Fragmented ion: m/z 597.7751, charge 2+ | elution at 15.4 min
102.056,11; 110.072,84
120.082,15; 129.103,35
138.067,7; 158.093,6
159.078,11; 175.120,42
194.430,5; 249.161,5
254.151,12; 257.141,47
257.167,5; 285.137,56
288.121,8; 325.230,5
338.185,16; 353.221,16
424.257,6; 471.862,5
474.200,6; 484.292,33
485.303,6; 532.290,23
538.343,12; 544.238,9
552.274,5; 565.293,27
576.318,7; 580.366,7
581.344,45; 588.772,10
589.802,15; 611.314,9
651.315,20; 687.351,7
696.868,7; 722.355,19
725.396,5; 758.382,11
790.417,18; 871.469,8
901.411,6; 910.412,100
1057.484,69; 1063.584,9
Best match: HFGMAPSEYR
P(correct): 99%
Runners-up: -
Elemental formula: C53H75N15O15S; Calculated monoisotopic mass: 1193.5288 Da; Explained intensity: 57%; Cleavages seen: 6 of 9; From protein: Homeodomain-like (DEACI_0869, A0A8S0XVC5); Organism: Acididesulfobacillus acetoxydans; Residues the ladder does not order: G3-M4, P6-E8
Ions assigned: {"Imm-E": 102.056, "Imm-H": 110.072, "Imm-F": 120.082, "y1-NH3": 158.093, "y1": 175.120, "a2": 257.141, "b2": 285.137, "y2": 338.185, "b5": 544.238, "p-H2O++": 588.772, "y5": 651.315, "y6": 722.355, "y8": 910.412, "y9": 1057.484}

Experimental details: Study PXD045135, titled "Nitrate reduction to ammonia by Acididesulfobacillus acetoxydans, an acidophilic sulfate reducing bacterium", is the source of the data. The sample comes from Acididesulfobacillus acetoxydans. Enzyme used for proteolysis: trypsin. Instrument = Orbitrap Exploris 480; fragmentation = HCD.